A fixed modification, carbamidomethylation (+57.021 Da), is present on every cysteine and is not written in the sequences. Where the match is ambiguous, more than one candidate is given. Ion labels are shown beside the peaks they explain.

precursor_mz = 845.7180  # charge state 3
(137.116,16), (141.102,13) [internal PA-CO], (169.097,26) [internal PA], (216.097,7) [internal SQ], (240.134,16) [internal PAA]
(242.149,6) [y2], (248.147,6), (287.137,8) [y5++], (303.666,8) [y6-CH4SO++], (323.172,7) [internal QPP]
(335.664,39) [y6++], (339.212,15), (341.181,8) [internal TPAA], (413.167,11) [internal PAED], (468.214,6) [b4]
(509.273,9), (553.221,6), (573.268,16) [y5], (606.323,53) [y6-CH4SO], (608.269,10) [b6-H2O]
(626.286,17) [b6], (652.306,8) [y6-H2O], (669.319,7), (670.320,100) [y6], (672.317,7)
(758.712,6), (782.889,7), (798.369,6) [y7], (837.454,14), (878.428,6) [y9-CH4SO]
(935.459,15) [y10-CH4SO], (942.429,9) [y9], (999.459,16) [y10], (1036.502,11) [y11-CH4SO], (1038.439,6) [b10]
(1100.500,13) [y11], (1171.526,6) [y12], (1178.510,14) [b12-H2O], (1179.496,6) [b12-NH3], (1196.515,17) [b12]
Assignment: K[Label:13C(6)15N(2)]SEDGTPAEDGTPAATGGSQPPSM[Oxidation]GR[Label:13C(6)15N(4)] (prob. 85%); or something else (prob. 15%)
PTMs: a heavy SILAC label on K1, oxidation on M24 and a heavy SILAC label on R26
Elemental formula: C88[13C]12H161N25[15N]6O43S
Precursor error: +0.5 ppm
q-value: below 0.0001
Taxon: Homo sapiens

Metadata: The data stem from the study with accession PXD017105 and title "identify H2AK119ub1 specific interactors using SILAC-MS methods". The sample material stems from Homo sapiens. Sample details: strain: HEK293T; material: nuclear extract pull-down; extract: mononucleosome pull-down, in-gel digest; bait: H2AK119ub1 mononucleosome and unmodified H2A mononucleosome mixed. Digestion protease: trypsin. Measured on Q Exactive (HCD).